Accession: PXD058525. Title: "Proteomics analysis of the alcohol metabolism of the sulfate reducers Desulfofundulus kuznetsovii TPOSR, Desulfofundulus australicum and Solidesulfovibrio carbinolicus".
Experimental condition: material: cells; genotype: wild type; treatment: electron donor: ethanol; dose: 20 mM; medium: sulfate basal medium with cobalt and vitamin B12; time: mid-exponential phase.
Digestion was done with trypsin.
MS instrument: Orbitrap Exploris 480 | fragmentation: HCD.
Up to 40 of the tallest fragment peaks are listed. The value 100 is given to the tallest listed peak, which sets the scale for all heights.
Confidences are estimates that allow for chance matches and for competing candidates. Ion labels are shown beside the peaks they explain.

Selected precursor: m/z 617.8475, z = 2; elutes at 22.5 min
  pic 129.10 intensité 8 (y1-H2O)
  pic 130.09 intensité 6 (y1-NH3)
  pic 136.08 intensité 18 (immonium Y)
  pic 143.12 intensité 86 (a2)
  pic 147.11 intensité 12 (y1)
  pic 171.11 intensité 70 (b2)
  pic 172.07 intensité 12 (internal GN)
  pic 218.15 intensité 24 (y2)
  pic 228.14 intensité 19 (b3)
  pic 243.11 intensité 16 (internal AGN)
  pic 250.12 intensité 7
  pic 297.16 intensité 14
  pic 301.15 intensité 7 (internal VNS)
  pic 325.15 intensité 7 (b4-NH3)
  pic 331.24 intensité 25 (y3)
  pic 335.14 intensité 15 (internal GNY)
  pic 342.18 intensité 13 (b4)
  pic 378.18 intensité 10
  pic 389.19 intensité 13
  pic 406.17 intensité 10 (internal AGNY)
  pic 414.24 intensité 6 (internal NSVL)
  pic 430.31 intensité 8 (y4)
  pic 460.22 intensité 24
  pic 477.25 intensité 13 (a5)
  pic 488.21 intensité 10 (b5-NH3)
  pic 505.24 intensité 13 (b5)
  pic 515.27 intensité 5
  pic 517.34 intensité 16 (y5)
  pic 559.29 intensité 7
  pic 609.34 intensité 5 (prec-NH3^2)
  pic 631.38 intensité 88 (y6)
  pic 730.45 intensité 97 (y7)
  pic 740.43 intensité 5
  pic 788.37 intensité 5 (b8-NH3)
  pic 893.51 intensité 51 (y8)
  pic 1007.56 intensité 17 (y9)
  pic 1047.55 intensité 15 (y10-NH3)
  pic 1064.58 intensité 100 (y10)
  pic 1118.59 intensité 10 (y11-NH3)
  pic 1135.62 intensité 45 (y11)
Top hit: VAGNYVNSVLAK
Match confidence: 0.99
Theoretical neutral mass: 1233.6717 Da; Precursor error: +7.0 ppm; Bond coverage: 11 of 11; Source protein: Branched-chain-amino-acid aminotransferase (ilvE, A0A4P6HRL7); Protein positions: 161-172; Observed mass: 1233.680 Da; Residues the ladder does not order: none